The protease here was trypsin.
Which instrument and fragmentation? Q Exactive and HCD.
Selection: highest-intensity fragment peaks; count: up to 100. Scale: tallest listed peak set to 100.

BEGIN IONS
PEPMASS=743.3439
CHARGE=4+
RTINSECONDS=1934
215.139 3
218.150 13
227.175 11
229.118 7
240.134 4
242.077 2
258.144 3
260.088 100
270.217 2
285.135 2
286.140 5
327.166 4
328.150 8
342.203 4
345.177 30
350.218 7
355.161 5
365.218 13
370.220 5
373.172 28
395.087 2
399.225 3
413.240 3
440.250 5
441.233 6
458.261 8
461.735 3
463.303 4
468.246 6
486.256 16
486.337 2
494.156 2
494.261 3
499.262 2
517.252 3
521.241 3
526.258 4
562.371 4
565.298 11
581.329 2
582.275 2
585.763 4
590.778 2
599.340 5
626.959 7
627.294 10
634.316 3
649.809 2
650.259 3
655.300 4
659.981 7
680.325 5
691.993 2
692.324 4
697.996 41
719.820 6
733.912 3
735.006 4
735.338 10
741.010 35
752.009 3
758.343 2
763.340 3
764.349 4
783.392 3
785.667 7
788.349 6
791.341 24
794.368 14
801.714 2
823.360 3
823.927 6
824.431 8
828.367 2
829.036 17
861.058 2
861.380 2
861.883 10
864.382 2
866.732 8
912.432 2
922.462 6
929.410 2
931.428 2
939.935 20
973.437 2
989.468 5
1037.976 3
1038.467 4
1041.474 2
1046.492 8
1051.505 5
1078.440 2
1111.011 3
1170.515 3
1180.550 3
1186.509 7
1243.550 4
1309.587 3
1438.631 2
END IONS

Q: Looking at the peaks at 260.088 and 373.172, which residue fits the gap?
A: For a gap of 113.084, the match is leucine or isoleucine (L/I), with residue mass 113.084.

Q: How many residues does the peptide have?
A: 25 residues.

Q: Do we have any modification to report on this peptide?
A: Yes. To report: trioxidation on C7.

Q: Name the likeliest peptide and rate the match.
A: SGDILLC[+47.9847]ENVRFHEEEEKNDAEFAK - fairly confident

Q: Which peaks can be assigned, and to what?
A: y2 (218.150) | int(IL) (227.175) | int(DI) (229.118) | int(EK-H2O) (240.134) | b3-H2O (242.077) | int(EK) (258.144) | b3 (260.088) | int(FH) (285.135) | int(GDI) (286.140) | int(DIL) (342.203) | a4 (345.177) | b4-H2O (355.161) | y3 (365.218) | int(NVR) (370.220) | b4 (373.172) | int(C[+47.9847]EN) (395.087) | int(GDIL) (399.225) | int(RFH) (441.233) | a5 (458.261) | y8^2 (461.735) | b5-H2O (468.246) | b5 (486.256) | int(C[+47.9847]ENV) (494.156) | y4 (494.261) | int(ENVR) (499.262) | y9-H2O^2 (517.252) | y9^2 (526.258) | y5 (565.298) | b6-H2O (581.329) | y10^2 (590.778) | b6 (599.340) | y15^3 (626.959) | y15^3 M+1 (627.294) | y11^2 (655.300) | y16^3 (659.981) | y6 (680.325) | y17^3 (697.996) | y12^2 (719.820) | y18^3 (741.010) | b13-NH3^2 (758.343) | b19^3 (764.349) | y13^2 (788.349) | y19^3 (791.341) | y7 (794.368) | y20^3 (829.036) | y14^2 (861.883) | y21^3 (866.732) | y8 (922.462) | y15-NH3^2 (931.428) | y15^2 (939.935) | y16^2 (989.468) | y17-NH3^2 (1037.976) | y17^2 (1046.492) | y9 (1051.505) | y18^2 (1111.011) | y10 (1180.550) | y19^2 (1186.509) | y11 (1309.587) | y12 (1438.631)

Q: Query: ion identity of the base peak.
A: The ion observed at m/z 260.088 is b3. It represents the first 3 residues (SGD), charge 1+.

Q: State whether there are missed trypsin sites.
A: Count: 2. Location: after R11 and K18.

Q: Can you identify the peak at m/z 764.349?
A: m/z 764.349 is due to b19^3, that is, the first 19 residues (SGDILLCENVRFHEEEEKN), charge 3+.

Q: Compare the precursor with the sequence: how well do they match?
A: Error in ppm: +3.9 (calculated m/z 743.3410).